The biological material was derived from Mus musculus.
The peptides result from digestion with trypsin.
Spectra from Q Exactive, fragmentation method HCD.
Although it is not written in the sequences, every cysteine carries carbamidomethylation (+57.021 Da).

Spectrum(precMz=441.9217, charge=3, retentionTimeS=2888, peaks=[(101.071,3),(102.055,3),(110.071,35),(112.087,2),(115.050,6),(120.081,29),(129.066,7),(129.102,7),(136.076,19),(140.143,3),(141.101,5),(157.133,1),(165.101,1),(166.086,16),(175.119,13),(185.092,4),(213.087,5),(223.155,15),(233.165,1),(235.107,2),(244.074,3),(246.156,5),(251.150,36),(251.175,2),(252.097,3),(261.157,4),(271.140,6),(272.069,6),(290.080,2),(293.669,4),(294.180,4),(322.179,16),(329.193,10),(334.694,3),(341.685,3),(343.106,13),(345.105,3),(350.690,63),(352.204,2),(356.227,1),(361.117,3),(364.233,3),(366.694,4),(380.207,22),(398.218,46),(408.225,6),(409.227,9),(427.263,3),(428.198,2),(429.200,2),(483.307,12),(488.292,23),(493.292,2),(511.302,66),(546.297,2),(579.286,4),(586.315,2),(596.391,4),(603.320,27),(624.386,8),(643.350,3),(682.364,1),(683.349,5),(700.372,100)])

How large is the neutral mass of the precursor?
1322.743 Da, which is the difference m/z − 1.00728 multiplied by 3.

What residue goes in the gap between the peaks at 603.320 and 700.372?
The gap comes to 97.052. The residue that fits is proline (P), residue mass 97.053.

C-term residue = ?
Residue: arginine (R).

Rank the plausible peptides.
HLFLIPDK[GG]AR, probability 99%

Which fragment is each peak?
700.372 y5, 511.302 b4, 350.690 y5^2, 398.218 b3, 251.150 b2, 110.071 immonium H, 120.081 immonium F, 603.320 y4, 488.292 y3, 380.207 b3-H2O, 223.155 a2, 175.119 y1, 483.307 a4, 624.386 b5, 246.156 y2, 213.087 PD internal, 683.349 y5-NH3, 261.157 LF internal, 596.391 a5, 185.092 PD-CO internal, 341.685 y5-H2O^2, 112.087 immonium R-NH3, 493.292 b4-H2O, 233.165 LF-CO internal, 682.364 y5-H2O